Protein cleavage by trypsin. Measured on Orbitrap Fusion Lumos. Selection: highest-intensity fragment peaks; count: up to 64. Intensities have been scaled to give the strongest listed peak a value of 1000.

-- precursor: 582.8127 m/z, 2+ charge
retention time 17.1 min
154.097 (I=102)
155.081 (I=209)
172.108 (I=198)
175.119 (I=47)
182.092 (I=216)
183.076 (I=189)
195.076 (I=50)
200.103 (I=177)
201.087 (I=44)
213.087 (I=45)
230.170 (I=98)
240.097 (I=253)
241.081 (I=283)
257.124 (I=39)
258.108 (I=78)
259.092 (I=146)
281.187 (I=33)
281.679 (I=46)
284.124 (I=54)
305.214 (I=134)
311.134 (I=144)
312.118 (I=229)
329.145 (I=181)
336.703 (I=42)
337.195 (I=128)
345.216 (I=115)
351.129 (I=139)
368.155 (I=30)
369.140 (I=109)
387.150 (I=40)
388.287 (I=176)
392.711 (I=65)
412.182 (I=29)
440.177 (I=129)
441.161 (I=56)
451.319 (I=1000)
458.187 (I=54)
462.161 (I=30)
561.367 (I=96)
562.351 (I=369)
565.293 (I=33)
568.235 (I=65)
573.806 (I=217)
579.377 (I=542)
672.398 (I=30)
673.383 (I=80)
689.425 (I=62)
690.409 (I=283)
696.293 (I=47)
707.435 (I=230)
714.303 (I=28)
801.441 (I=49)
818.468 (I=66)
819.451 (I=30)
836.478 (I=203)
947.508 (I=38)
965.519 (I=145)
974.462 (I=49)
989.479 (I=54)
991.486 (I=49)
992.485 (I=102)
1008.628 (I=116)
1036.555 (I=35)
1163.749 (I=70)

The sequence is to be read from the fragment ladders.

Since the precursor at m/z 582.8127 has charge 2+, its neutral mass is 1163.611 Da.

y series | from C-terminus | start H2O + H+ (19.018):
y1 451.319: +432.301 = K(+304.21)
y2 579.377: +128.058 = Q
y3 707.435: +128.058 = Q
y4 836.478: +129.043 = E
y5 965.519: +129.041 = E
y6 1036.555: +71.036 = A
Whole peptide (MH+) minus the last y ion: 128.06 = Q

b ladder from the N-terminus, baseline proton = 1.007:
b2 200.103: +199.096 = tentatively A + Q, order unknown
b3 329.145: +129.042 = E
b4 458.187: +129.042 = E
b6 714.303: +256.116 = tentatively Q + Q
What remains between the final b ion and the whole peptide (MH+, less water)? 432.30 = K(+304.21)

The matched peptide reads QAEEQQK(tmtpro) and has a calculated mass of 1163.611 Da.

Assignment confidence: secure
Peak labels:
451.319: y1+
579.377: y2+
707.435: y3+
836.478: y4+
965.519: y5+
1036.555: y6+
200.103: b2+
329.145: b3+
458.187: b4+
714.303: b6+
561.367: y2-H2O+
562.351: y2-NH3+
689.425: y3-H2O+
690.409: y3-NH3+
818.468: y4-H2O+
819.451: y4-NH3+
947.508: y5-H2O+
182.092: b2-H2O+
183.076: b2-NH3+
311.134: b3-H2O+
312.118: b3-NH3+
440.177: b4-H2O+
441.161: b4-NH3+
568.235: b5-H2O+
696.293: b6-H2O+
172.108: a2+
573.806: precursor-H2O++
201.087: internal AE
240.097: internal EQ-H2O
241.081: internal EE-H2O
257.124: internal QQ
258.108: internal EQ
259.092: internal EE
369.140: internal EEQ-H2O
387.150: internal EEQ
305.214: intact tag